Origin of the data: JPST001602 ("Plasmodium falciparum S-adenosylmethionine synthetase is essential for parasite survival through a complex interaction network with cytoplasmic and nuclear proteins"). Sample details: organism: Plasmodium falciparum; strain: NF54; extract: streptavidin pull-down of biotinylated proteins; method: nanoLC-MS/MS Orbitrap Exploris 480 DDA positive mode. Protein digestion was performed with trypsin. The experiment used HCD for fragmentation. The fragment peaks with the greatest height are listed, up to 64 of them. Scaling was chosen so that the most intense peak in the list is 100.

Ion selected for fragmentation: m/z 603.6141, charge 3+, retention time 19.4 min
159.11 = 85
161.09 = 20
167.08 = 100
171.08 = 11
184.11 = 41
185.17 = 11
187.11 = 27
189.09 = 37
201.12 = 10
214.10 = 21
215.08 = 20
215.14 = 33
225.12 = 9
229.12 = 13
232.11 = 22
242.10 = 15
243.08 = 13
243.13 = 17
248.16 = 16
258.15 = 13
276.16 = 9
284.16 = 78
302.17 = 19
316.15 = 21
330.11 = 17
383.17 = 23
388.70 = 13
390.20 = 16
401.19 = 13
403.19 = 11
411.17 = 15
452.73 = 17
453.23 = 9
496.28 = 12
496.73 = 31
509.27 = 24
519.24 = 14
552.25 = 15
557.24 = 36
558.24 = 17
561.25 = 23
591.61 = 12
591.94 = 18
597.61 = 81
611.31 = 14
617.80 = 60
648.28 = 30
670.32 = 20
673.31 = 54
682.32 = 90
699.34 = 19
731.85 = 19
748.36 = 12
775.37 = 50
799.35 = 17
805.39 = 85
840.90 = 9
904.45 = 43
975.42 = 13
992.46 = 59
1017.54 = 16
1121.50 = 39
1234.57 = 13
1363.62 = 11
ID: QMSVELESEKEENEK - 99%
Mass error: +3.3 ppm
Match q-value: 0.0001
Order taken from the database: S8-E9, E14-K15
Peak labels: 159.11 [internal SV-CO] | 187.11 [internal SV] | 201.12 [internal VE-CO] | 215.14 [internal EL-CO] | 225.12 [internal EL-H2O] | 229.12 [internal VE] | 232.11 [a2] | 242.10 [b2-H2O] | 243.08 [b2-NH3] | 243.13 [internal EL] | 258.15 [y2-H2O] | 276.16 [y2] | 316.15 [internal SVE] | 330.11 [b3-NH3] | 388.70 [y6++] | 390.20 [y3] | 496.73 [y8++] | 519.24 [y4] | 552.25 [y9-H2O++] | 557.24 [b5-H2O] | 561.25 [y9++] | 597.61 [precursor-H2O+++] | 617.80 [y10++] | 648.28 [y5] | 670.32 [b6-H2O] | 673.31 [y11-H2O++] | 682.32 [y11++] | 731.85 [y12++] | 775.37 [y13++] | 840.90 [y14++] | 975.42 [y8-NH3] | 992.46 [y8] | 1121.50 [y9] | 1234.57 [y10] | 1363.62 [y11]
Further peaks fit a co-eluting peptide: STLVGHDTFTK, charge 2, m/z 603.31; its peaks: 189.09 [b2] | 248.16 [y2] | 302.17 [b3] | 496.28 [y4] | 611.31 [y5] | 748.36 [y6] | 805.39 [y7] | 904.45 [y8] | 1017.54 [y9]